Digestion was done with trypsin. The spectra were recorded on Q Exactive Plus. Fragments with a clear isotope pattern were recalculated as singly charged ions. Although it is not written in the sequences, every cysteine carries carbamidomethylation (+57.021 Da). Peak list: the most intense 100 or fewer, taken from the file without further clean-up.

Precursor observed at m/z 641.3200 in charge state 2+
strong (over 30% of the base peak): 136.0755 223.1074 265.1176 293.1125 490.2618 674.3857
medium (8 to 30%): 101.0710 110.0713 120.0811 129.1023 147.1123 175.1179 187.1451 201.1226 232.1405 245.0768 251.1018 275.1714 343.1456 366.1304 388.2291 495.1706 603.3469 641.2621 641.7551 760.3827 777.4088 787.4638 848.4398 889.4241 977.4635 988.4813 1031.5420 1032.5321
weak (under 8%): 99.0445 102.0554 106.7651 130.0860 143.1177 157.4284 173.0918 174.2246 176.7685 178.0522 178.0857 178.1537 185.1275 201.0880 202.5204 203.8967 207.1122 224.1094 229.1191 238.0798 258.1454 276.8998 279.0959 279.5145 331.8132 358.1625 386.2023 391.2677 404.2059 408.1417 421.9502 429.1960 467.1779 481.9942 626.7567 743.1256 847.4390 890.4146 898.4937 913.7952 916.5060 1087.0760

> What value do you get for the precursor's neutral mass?
1280.625 Da, obtained as 2 × (m/z − 1.00728).

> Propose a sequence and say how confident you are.
SYDEIALSQQK
Est. probability: 99%
Next best: nothing close

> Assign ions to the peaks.
mz,ion
101.0710,immonium Q
102.0554,immonium E
129.1023,y1-H2O
130.0860,y1-NH3
136.0755,immonium Y
147.1123,y1
185.1275,internal IA
201.1226,internal LS
223.1074,a2
224.1094,a2 isotope
245.0768,internal DE
251.1018,b2
258.1454,y2-NH3
275.1714,y2
279.0959,internal YD
358.1625,internal DEI
366.1304,b3
386.2023,y3-NH3
408.1417,internal YDE
429.1960,internal DEIA
467.1779,a4
490.2618,y4
495.1706,b4
603.3469,y5
674.3857,y6
787.4638,y7
898.4937,y8-H2O
916.5060,y8
1031.5420,y9

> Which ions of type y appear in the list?
y1, y2, y4, y5, y6, y7, y8 and y9.

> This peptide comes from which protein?
Fused isobutyryl-CoA mutase (icmF, A0A1J7CIH4), residues 443 to 453.

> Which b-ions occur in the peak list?
b2, b3 and b4.

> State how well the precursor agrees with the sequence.
Using the theoretical m/z of 641.3197, one obtains an error of +0.5 ppm.